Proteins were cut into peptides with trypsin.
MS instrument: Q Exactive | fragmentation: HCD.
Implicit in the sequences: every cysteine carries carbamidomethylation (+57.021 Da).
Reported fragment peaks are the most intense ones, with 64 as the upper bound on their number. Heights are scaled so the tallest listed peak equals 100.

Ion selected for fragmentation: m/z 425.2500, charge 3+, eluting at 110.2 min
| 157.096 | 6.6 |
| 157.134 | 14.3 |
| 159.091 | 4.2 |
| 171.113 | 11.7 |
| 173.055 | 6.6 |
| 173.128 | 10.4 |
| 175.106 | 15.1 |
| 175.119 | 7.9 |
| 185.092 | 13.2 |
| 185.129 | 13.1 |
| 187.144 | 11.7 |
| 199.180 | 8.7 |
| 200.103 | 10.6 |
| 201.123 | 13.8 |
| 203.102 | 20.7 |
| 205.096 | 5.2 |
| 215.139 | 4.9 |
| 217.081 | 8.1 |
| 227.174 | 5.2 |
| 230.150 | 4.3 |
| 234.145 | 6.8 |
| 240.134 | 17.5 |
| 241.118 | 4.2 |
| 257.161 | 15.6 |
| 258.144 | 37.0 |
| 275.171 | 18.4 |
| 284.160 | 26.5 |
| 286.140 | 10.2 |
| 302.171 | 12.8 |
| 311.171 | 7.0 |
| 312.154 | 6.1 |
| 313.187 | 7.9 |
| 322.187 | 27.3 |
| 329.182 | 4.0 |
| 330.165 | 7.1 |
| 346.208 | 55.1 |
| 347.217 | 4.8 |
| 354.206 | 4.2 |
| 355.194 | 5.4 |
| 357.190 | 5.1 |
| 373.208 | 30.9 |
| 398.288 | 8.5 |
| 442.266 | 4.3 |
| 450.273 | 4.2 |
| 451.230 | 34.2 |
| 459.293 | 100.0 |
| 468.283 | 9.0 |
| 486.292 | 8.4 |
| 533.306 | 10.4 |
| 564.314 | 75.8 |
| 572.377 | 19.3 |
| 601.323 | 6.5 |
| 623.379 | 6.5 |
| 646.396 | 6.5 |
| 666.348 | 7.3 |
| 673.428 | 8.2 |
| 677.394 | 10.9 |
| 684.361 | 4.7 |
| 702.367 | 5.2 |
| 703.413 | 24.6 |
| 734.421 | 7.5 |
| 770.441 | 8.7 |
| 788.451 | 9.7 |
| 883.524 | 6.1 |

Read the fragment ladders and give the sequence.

Taking the precursor at m/z 425.2500 with its charge of 3+, we get a neutral mass of 1272.728 Da.

y series, C-terminal end first, starting from the mass of water plus a proton (19.018):
y2 275.171: +256.153 = a mass that would fit K + Q
y3 346.208: +71.037 = A
y4 459.293: +113.085 = L/I
y5 572.377: +113.084 = L/I
y6 673.428: +101.051 = T
y7 788.451: +115.023 = D
MH+ - last y ion: 485.28 = a gap, not read here

The b series is read from the N-terminus and starts from a proton (1.007):
b2 203.102: +202.095 = a mass that would fit A + M, or T + T
b3 302.171: +99.069 = V
b4 373.208: +71.037 = A
b5 486.292: +113.084 = L/I
b6 601.323: +115.031 = D
b7 702.367: +101.044 = T

That gives <202.095>VALDTLLA<256.153>; these steps do not settle the rest. Leu and Ile weigh the same, so both are written L.

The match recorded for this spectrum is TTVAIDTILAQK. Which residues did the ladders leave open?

TT weighs 202.095, for the gap of 202.095.
QK weighs 256.154, for the gap of 256.153.
Calculated mass 1272.729 Da; observed 1272.728 Da.

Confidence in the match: very strong, 99%
Labelled peaks: y4+ 459.293, y3+ 346.208, y2-NH3+ 258.144, b4+ 373.208, b3-H2O+ 284.160, b2+ 203.102, y5+ 572.377, y2+ 275.171, y2-H2O+ 257.161, a2+ 175.106, internal AI-CO 157.134, internal TV 201.123, b2-H2O+ 185.092, internal AI 185.129, b3+ 302.171, internal VA 171.113, internal TI-CO 187.144, internal AQ 200.103, internal TV-CO 173.128, y7+ 788.451, b5-H2O+ 468.283, y7-H2O+ 770.441, internal IL-CO 199.180, b5+ 486.292, y6+ 673.428, internal DT 217.081, internal LAQ 313.187, internal IDT 330.165, b6+ 601.323, internal IDT-H2O 312.154, y8-H2O+ 883.524, b4-H2O+ 355.194, b7+ 702.367, internal IL 227.174, internal TI 215.139, b7-H2O+ 684.361, y4++ 230.150, y4-NH3+ 442.266, y3-NH3+ 329.182